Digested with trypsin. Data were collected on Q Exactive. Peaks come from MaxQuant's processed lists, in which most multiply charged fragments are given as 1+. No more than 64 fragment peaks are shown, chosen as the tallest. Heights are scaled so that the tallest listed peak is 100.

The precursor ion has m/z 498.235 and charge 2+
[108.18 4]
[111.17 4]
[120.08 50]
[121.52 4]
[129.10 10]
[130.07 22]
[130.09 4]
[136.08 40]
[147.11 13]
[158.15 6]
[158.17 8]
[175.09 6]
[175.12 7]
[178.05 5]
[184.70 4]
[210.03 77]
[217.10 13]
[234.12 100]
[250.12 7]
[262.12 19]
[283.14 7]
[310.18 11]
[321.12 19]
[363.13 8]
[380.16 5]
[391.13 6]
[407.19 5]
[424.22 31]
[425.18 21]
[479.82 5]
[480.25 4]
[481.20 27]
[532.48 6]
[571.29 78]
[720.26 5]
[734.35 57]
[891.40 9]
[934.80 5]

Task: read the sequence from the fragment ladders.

The precursor at m/z 498.235 with charge 2+ has a neutral mass of 994.455 Da.

y series, read from the C-terminus, starting from water plus a proton (19.018):
y1 147.11: +128.09 = K
y2 310.18: +163.07 = Y
y3 424.22: +114.04 = N
y4 571.29: +147.07 = F
y5 734.35: +163.06 = Y
Between the last y ion and the whole peptide (MH+): 261.11 = tentatively F + N, order unknown

Reading the b ions from the N-terminus, with a proton (1.007) as the start:
b2 262.12: +261.11 = tentatively F + N, order unknown
b3 425.18: +163.06 = Y

What the steps support is [261.11 Da]YFNYK; they leave the rest open.

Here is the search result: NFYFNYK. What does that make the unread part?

- NF: calculated 261.111, observed 261.11
Its calculated mass is 994.455 Da, and the precursor gives 994.455.

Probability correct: 99%
Identified fragments:
ion	m/z
imm. F	120.08
y1-H2O	129.10
y1-NH3	130.09
imm. Y	136.08
y1	147.11
a2	234.12
b2	262.12
y2	310.18
y3-NH3	407.19
y3	424.22
b3	425.18
y4	571.29
y5	734.35